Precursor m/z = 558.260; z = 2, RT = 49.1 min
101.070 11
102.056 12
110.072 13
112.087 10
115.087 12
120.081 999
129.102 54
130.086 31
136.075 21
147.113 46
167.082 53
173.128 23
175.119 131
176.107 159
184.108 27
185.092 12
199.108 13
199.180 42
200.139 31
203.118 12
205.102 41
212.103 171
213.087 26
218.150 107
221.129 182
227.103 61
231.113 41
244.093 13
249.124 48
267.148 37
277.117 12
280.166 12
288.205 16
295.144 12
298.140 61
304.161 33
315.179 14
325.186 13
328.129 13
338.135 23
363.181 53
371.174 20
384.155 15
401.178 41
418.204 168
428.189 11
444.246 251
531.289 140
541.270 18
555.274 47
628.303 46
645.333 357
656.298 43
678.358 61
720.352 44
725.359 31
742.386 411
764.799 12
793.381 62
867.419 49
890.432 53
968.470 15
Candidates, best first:
1. (-17.03)-QDFPNINER, secure, 99%
Mods: cyclisation to pyroglutamate on the N-terminus | Elemental formula: C48H70N14O17 | Intensity explained: 58% | Backbone bonds with an ion: 6 of 8
Fragment matches: 120.081: immonium F, 742.386: y6, 645.333: y5, 212.103: internal-PN, 418.204: y3, 531.289: y4, 175.119: y1, 363.181: y6-NH3++, 628.303: y5-NH3, 401.178: y3-NH3, 304.161: y2, 725.359: y6-NH3, 184.108: internal-PN-CO, 244.093: internal-NE, 325.186: internal-PNI, 102.056: immonium E, 101.070: immonium Q, 112.087: immonium R-NH3

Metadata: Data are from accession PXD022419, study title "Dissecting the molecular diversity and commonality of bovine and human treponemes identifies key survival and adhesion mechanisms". Sample conditions: organism: Treponema pedis; material: cell pellet. The peptides come from proteins digested with trypsin. Tandem mass spectra were obtained on Q Exactive.